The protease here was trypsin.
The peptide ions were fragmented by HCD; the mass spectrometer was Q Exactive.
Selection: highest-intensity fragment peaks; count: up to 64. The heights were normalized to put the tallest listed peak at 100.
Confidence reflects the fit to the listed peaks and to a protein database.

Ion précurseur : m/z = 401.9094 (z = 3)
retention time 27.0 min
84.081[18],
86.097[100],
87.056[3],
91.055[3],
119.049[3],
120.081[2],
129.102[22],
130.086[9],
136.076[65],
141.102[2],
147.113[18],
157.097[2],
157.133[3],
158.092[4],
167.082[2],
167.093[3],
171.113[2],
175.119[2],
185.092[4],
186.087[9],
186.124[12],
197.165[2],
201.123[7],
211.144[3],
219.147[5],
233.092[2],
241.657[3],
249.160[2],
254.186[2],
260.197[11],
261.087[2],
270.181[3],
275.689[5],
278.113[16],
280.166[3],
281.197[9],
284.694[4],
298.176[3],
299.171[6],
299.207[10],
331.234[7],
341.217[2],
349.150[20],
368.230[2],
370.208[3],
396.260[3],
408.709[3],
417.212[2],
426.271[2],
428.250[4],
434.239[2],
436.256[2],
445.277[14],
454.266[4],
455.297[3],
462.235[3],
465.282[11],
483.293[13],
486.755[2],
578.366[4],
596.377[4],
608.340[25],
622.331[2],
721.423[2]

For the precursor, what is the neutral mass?
By the relation M = (m/z − 1.00728) × 3, M is 1202.706 Da.

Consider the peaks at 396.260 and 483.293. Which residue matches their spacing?
Difference 87.033, in line with serine (S) (residue mass 87.032).

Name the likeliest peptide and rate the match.
GKLPSIYNAIK
Assignment confidence: 0.99

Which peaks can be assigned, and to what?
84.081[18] [Imm-K-NH3],
86.097[100] [Imm-L/I],
87.056[3] [Imm-N],
91.055[3] [?],
119.049[3] [?],
120.081[2] [?],
129.102[22] [y1-H2O],
130.086[9] [y1-NH3],
136.076[65] [Imm-Y],
141.102[2] [b3-H2O^2+],
147.113[18] [y1],
157.097[2] [int PS-CO],
157.133[3] [?],
158.092[4] [int NA-CO],
167.082[2] [int PS-H2O],
167.093[3] [?],
171.113[2] [?],
175.119[2] [?],
185.092[4] [int PS],
186.087[9] [int NA],
186.124[12] [b2],
197.165[2] [?],
201.123[7] [int SI],
211.144[3] [int LP],
219.147[5] [?],
233.092[2] [?],
241.657[3] [?],
249.160[2] [?],
254.186[2] [?],
260.197[11] [y2],
261.087[2] [?],
270.181[3] [?],
275.689[5] [?],
278.113[16] [int YN],
280.166[3] [int LPS-H2O],
281.197[9] [b3-H2O],
284.694[4] [?],
298.176[3] [int LPS],
299.171[6] [int NAI],
299.207[10] [b3],
331.234[7] [y3],
341.217[2] [?],
349.150[20] [int YNA],
368.230[2] [?],
370.208[3] [?],
396.260[3] [b4],
408.709[3] [?],
417.212[2] [?],
426.271[2] [int KLPS],
428.250[4] [y4-NH3],
434.239[2] [?],
436.256[2] [?],
445.277[14] [y4],
454.266[4] [?],
455.297[3] [a5],
462.235[3] [int IYNA],
465.282[11] [b5-H2O],
483.293[13] [b5],
486.755[2] [?],
578.366[4] [b6-H2O],
596.377[4] [b6],
608.340[25] [y5],
622.331[2] [?],
721.423[2] [y6]

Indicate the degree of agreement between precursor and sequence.
The mass error is +3.4 ppm, as the calculated m/z is 401.9080.

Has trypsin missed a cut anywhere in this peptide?
Missed sites: 1, after K2.

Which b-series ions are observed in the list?
b2, b3, b4, b5 and b6.

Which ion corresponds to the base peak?
m/z 86.097 is due to Imm-L/I, that is, the immonium ion of leucine or isoleucine.